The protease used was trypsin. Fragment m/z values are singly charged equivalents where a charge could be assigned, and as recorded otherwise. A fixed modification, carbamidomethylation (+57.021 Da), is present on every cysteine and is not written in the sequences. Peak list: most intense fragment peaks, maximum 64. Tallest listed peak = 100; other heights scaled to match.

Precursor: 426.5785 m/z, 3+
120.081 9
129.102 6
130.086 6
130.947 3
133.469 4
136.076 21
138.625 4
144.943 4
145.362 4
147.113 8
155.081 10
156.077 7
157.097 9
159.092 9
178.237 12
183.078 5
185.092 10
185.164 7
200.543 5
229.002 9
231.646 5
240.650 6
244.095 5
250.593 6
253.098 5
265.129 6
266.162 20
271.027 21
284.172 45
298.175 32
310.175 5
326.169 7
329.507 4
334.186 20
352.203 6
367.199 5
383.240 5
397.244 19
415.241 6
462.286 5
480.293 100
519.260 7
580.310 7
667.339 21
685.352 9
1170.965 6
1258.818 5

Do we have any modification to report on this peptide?
None to report.

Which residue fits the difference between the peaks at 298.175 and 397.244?
The gap is 99.069, which matches valine (V), residue mass 99.068.

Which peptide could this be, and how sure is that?
SPLVSNSIPVHK
Chance of being right: 99%

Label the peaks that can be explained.
147.113 → y1
284.172 → y2
383.240 → y3
480.293 → y4
240.650 → y4^2
185.092 → b2
298.175 → b3
397.244 → b4
685.352 → b7
129.102 → y1-H2O
130.086 → y1-NH3
266.162 → y2-H2O
580.310 → b6-H2O
667.339 → b7-H2O
157.097 → a2
334.186 → PVH internal

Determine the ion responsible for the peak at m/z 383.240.
The peak at m/z 383.240 is assigned to y3, which represents the last 3 residues (VHK), charge 1+.

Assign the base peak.
m/z: 480.293 | Ion: y4 | Description: the last 4 residues (PVHK), charge 1+

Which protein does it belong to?
Transcription initiation factor TFIID subunit 3 (LOC113499289, A0A7E5W4T5, Trichoplusia ni), residues 387 to 398.